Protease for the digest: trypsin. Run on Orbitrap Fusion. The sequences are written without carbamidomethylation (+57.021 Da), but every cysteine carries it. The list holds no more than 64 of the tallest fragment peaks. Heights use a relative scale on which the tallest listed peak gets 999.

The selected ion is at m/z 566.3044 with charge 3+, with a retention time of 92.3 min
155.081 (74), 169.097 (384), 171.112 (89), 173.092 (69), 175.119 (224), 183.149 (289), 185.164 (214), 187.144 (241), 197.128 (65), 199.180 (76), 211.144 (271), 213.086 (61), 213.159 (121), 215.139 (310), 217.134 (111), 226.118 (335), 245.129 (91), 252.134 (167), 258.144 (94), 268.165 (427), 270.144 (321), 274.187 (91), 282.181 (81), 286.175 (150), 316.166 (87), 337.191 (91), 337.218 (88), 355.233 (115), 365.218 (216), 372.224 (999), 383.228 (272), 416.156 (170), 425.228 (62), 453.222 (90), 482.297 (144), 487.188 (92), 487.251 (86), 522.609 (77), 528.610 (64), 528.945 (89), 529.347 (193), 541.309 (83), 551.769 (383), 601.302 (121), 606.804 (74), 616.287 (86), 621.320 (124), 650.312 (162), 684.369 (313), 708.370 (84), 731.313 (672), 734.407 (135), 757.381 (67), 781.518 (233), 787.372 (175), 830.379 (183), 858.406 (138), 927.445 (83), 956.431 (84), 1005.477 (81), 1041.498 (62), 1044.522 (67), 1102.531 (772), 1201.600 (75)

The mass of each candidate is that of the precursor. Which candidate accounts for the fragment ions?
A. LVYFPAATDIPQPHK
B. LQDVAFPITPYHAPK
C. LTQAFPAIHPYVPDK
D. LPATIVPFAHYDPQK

Best fit: D
Matching the b and y ions to the spectrum gives 1 for A, 0 for B, 2 for C and 14 for D.

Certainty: secure, 99%
Peak identities:
372.224 → y3
487.251 → y4
650.312 → y5
787.372 → y6
858.406 → y7
1005.477 → y8
1102.531 → y9
551.769 → y9^2
1201.600 → y10
601.302 → y10^2
708.370 → y12^2
528.610 → y14^3
211.144 → b2
282.181 → b3
383.228 → b4
258.144 → y2-17
365.218 → b4-18
183.149 → a2
355.233 → a4
252.134 → internal PAT-18
268.165 → internal ATI-18
270.144 → internal PAT
286.175 → internal ATI
316.166 → internal PFA
416.156 → internal HYD
453.222 → internal PFAH
482.297 → internal PATIV
616.287 → internal PFAHY
731.313 → internal PFAHYD
528.945 → y14^3 M+1